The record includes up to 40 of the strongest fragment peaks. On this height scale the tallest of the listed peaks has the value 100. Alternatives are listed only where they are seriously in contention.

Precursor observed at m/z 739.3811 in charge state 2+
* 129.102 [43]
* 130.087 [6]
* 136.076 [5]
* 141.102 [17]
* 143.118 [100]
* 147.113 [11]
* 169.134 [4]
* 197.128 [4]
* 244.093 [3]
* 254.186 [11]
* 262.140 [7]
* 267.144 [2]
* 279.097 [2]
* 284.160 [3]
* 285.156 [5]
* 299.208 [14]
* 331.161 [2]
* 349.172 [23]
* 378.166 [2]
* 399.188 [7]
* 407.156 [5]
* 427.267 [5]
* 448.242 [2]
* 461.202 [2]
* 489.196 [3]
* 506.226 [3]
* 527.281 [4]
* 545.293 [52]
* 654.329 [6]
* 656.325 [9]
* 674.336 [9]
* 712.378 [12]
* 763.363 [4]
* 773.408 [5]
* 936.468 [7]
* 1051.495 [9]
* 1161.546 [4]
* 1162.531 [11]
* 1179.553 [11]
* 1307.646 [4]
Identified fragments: 143.118 = a1 | 545.293 = y5 | 129.102 = y1-H2O | 349.172 = y3 | 299.208 = b2 | 1179.553 = y10 | 147.113 = y1 | 1162.531 = y10-NH3 | 674.336 = y6 | 656.325 = y6-H2O | 1051.495 = y9 | 936.468 = y8 | 399.188 = int PVSD | 262.140 = y2 | 654.329 = y11(2+) | 130.087 = y1-NH3 | 407.156 = int QDY | 773.408 = y7 | 427.267 = b3 | 136.076 = Y immonium | 527.281 = y5-H2O | 1307.646 = y11 | 169.134 = int PV-CO | 1161.546 = y10-H2O | 197.128 = int PV | 284.160 = int PVS | 506.226 = int QDYV | 244.093 = int QD | 448.242 = y4 | 378.166 = int DYV | 279.097 = int DY | 331.161 = y3-H2O
Leading candidate: [+57.0215]-IKQDYVEPVSDK (confidence 0.90)
Mods: carbamidomethylation on the N-terminus | Calculated mass: 1476.7460 Da | Observed mass: 1476.748 Da

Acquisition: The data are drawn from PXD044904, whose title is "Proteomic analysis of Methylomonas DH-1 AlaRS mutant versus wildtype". Sample: Methylomonas sp. Sample conditions: strain: DH-1; material: cells; medium: nitrate mineral salts medium with 20% methane. Cleaved with trypsin. For these measurements the instrument was Q Exactive Plus and fragmentation was done by HCD.